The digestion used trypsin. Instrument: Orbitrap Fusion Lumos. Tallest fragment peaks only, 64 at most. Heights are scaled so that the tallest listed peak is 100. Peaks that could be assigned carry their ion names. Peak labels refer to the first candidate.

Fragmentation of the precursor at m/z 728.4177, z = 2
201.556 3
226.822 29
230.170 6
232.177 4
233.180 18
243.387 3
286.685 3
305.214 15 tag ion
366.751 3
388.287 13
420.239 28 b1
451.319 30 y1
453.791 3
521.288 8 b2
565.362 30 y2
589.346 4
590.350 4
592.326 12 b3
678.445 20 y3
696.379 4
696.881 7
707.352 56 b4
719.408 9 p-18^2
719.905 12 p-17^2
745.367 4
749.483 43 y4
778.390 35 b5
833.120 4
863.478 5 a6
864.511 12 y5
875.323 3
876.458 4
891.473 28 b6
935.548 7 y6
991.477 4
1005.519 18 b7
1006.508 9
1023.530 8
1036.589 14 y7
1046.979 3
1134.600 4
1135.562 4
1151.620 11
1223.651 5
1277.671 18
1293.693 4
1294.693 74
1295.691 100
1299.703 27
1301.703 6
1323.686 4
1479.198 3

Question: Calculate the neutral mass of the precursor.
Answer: Take the m/z, subtract 1.00728, multiply what remains by 2, and you get 1454.821 Da.

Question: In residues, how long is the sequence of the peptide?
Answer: Length: 8 residues.

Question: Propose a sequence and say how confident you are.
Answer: [TMTpro]-DTADALNK[TMTpro] (99%)

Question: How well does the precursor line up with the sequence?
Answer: Expected m/z 728.4186; deviation -1.2 ppm.

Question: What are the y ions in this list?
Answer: y1, y2, y3, y4, y5, y6 and y7.